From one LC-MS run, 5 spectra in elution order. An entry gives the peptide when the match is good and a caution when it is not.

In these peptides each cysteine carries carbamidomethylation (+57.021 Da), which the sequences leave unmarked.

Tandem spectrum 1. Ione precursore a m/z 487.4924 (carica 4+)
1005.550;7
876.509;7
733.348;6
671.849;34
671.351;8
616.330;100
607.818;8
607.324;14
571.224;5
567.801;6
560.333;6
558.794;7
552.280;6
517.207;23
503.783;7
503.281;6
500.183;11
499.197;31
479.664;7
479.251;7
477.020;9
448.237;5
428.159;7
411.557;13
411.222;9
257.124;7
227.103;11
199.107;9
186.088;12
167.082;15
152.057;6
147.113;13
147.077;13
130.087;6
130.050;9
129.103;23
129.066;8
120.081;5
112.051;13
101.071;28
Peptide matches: {"EMANAAQPEESTKKEGVK": "90%"}
Identified fragments: 616.330 y_11++ | 671.849 y_12-NH3++ | 499.197 b_5-H2O+ | 101.071 imm(Q) | 129.103 y_1-H2O+ | 517.207 b_5+ | 607.324 y_11-H2O++ | 147.113 y_1+ | 411.557 y_11+++ M+1 | 186.088 int AN | 500.183 b_5-NH3+ | 227.103 int PE | 199.107 int PE-CO | 411.222 y_11+++ | 671.351 y_12-H2O++ | 607.818 y_11-NH3++ | 428.159 b_4-H2O+ | 1005.550 y_9+ | 558.794 y_10-H2O++ | 257.124 int ANA | 876.509 y_8+ | 503.783 y_9++ M+1 | 130.087 y_1-NH3+ | 503.281 y_9++ | 567.801 y_10++ | 560.333 y_5+ | 571.224 b_6-NH3+

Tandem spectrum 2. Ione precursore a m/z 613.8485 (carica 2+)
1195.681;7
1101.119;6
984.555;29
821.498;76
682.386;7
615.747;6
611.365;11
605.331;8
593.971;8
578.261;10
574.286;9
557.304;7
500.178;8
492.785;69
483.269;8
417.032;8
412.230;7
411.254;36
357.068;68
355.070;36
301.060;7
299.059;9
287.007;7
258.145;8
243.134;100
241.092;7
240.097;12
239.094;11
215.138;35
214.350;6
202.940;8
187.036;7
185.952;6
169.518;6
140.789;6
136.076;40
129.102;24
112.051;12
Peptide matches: {"IEYPLKAHQK": "99%"}
Identified fragments: 243.134 b_2+ | 821.498 y_7+ | 492.785 y_8++ | 136.076 imm(Y) | 411.254 y_7++ | 215.138 a_2+ | 984.555 y_8+ | 129.102 y_1-H2O+ | 611.365 y_5+ | 258.145 y_2-NH3+ | 483.269 y_4+ | 605.331 prec-NH3++ | 557.304 y_9++ | 412.230 y_3+

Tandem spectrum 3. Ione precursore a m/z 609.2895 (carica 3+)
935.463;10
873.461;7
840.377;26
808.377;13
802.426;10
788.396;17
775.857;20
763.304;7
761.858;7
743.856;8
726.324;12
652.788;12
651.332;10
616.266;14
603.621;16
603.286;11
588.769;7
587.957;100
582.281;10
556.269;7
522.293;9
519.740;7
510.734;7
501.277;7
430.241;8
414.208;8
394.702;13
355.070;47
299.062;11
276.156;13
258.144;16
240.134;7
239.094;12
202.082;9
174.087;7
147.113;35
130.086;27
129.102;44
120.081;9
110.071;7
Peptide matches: {"SNREEM[Oxidation]KFHEFVEK": "99%"}
Identified fragments: 587.957 prec-CH4SO+++ | 129.102 y_1-H2O+ | 147.113 y_1+ | 130.086 y_1-NH3+ | 840.377 b_13++ | 775.857 b_12++ | 788.396 y_6+ | 258.144 y_2-H2O+ | 603.621 prec-NH3+++ | 616.266 b_5+ | 276.156 y_2+ | 394.702 y_6++ | 652.788 b_10++ | 726.324 b_11++ | 603.286 prec-H2O+++ | 935.463 y_7+ | 651.332 y_5+ | 202.082 b_2+ | 120.081 imm(F) | 522.293 y_4+ | 110.071 imm(H) | 519.740 b_8++ | 174.087 a_2+ | 763.304 b_6+ | 510.734 b_8-H2O++

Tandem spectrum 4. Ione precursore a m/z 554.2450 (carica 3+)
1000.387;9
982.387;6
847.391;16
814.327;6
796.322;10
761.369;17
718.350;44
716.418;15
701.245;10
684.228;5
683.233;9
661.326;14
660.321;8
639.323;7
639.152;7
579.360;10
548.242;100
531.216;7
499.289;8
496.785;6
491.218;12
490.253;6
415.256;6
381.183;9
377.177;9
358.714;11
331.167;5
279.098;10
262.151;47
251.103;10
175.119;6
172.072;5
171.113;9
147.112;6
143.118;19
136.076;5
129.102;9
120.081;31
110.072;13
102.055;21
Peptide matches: {"GGGGGQDN[Deamidated]GLEGLGNDSR": "80%", "GGGGGQ[Deamidated]DNGLEGLGNDSR": "15%"}
Identified fragments (first sequence): 548.242 y_5+ | 262.151 y_2+ | 718.350 y_7+ | 102.055 imm(E) | 143.118 int GL-CO | 847.391 y_8+ | 661.326 y_6+ | 491.218 y_4+ | 701.245 b_9+ | 796.322 b_10-H2O+ | 1000.387 b_12+ | 377.177 y_3+ | 683.233 b_9-H2O+ | 171.113 int GL | 531.216 y_5-NH3+ | 982.387 b_12-H2O+ | 175.119 y_1+ | 814.327 b_10+ | 331.167 y_6++ | 684.228 b_9-NH3+ | 172.072 b_3+

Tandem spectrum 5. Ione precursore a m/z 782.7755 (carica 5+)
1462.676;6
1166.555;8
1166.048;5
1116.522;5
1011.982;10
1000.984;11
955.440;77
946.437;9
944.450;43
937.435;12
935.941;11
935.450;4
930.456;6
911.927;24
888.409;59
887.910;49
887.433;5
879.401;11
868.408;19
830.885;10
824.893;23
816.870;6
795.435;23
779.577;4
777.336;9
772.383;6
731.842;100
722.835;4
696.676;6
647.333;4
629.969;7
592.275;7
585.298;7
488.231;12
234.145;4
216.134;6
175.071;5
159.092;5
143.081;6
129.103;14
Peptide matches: {"AALGDSKEDTQKASEENLLSSSSVPSADRDSSPTTNSK": "90%"}
Identified fragments: 731.842 y_14++ | 955.440 y_19++ | 888.409 b_17++ M+1 | 887.910 b_17++ | 944.450 b_18++ | 911.927 y_18++ | 824.893 y_16++ | 868.408 y_17++ | 129.103 y_1-H2O+ | 488.231 y_14+++ | 1000.984 b_19++ | 879.401 b_17-NH3++ | 935.941 b_18-NH3++ | 1011.982 y_20++ | 830.885 b_16++ | 946.437 y_19-H2O++ | 1166.555 b_23-H2O++ M+1 | 592.275 b_17+++ | 629.969 b_18+++ | 216.134 y_2-H2O+ | 696.676 b_20+++ | 1462.676 y_14+ | 143.081 b_2+ | 772.383 b_8+ | 1116.522 b_11+ | 175.071 int SS | 1166.048 b_23-H2O++ | 935.450 b_18-H2O++ | 234.145 y_2+ | 647.333 y_6+ | 722.835 y_14-H2O++

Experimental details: Sampled organism(s): Homo sapiens. Recorded for this sample: strain: HEK293T; medium: DMEM with 10% fetal calf serum and 2 mM glutamine; method: Q Exactive, HCD, label-free. The peptides come from proteins digested with trypsin. Peptide fragmentation: HCD.